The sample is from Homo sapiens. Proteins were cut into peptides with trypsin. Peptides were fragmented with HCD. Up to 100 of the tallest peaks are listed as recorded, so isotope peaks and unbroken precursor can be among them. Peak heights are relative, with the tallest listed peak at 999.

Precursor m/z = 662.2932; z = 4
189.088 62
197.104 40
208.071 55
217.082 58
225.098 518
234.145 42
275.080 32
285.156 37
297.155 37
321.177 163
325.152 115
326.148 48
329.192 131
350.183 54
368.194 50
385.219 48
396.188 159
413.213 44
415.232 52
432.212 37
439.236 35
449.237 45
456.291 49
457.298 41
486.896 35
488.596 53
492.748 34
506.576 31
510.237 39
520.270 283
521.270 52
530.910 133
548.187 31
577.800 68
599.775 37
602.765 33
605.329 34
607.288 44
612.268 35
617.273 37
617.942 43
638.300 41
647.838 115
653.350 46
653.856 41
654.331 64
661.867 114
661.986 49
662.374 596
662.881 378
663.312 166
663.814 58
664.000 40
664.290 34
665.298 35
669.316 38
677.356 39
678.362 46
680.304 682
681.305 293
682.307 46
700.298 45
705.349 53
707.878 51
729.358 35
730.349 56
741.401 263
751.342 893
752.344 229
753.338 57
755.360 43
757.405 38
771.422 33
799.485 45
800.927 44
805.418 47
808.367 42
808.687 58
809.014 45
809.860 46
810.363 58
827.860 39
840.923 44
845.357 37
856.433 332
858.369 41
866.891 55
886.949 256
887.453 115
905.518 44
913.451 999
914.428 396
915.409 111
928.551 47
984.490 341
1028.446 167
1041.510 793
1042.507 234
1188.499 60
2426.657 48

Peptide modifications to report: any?
Yes, it has carbamidomethylation on C10, carbamidomethylation on C13 and carbamidomethylation on C17.

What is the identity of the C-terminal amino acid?
Lysine (K)

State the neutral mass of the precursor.
Applying (m/z − 1.00728) × 4 yields 2645.144 Da.

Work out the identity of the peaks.
234.145 y2 | 321.177 y3 | 449.237 y4 | 520.270 y5 | 680.304 y6 | 751.342 y7 | 1028.446 y9 | 225.098 b2 | 326.148 b3 | 486.896 b12 3+ | 809.860 b13 2+ | 866.891 b14 2+ | 432.212 y4-NH3 | 599.775 b10-H2O 2+ | 664.290 b11-H2O 2+ | 858.369 b14-NH3 2+ | 197.104 a2 | 521.270 y5 M+1 | 681.305 y6 M+1 | 682.307 y6 M+2 | 752.344 y7 M+1 | 810.363 b13 2+ M+1

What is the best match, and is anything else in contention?
SHTGERPYKC[Carbamidomethyl]ELC[Carbamidomethyl]NYAC[Carbamidomethyl]AQSSK - very strong, 99%

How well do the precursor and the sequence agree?
The deviation from the calculated m/z of 662.2928 is +0.6 ppm.

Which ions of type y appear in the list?
y2, y3, y4, y5, y6, y7 and y9.

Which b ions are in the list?
b2, b3, b12, b13 and b14.

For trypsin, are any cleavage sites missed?
Missed sites: 1, after K9.